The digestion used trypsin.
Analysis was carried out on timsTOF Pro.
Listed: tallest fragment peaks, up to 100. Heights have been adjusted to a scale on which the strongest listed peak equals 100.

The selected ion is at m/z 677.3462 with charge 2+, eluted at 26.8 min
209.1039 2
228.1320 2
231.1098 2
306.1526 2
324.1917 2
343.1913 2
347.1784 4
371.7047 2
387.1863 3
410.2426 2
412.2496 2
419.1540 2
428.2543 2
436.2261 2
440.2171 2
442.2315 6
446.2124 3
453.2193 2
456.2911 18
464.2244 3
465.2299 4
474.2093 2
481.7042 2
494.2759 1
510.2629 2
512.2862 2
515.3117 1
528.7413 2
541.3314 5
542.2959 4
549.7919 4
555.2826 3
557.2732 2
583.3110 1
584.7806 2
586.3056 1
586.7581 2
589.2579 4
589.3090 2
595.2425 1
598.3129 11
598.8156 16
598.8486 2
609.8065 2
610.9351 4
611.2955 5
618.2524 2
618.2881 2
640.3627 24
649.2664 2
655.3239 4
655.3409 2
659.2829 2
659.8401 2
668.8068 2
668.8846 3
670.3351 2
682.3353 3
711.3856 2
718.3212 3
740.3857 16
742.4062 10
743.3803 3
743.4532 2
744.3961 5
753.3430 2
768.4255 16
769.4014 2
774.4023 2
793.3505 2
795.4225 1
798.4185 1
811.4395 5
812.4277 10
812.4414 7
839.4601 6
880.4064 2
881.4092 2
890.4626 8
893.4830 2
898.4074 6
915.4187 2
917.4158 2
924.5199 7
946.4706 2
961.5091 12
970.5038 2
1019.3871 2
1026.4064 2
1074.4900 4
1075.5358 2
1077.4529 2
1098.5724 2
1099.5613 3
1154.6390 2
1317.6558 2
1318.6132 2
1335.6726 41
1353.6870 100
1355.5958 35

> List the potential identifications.
  GTPHAFATDPLAR [very high]

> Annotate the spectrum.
{"228.1320": "a3", "306.1526": "b6²⁺", "446.2124": "b5-H2O", "456.2911": "y4", "464.2244": "b5", "549.7919": "y10²⁺", "589.3090": "y11-H2O²⁺", "598.3129": "y11²⁺", "598.8156": "y11²⁺+i", "611.2955": "b6", "655.3409": "y6-NH3", "682.3353": "b7", "880.4064": "b9-H2O", "890.4626": "y8", "898.4074": "b9", "961.5091": "y9", "1098.5724": "y10", "1353.6870": "prec"}

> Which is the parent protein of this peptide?
DUF924 domain-containing protein (CCNA_02206, A0A0H3CA39), residues 75 to 87.

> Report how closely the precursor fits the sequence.
Theoretical m/z 677.3491; mass error -4.3 ppm.

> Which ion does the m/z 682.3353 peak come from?
m/z 682.3353: b7, the first 7 residues (GTPHAFA), charge 1+.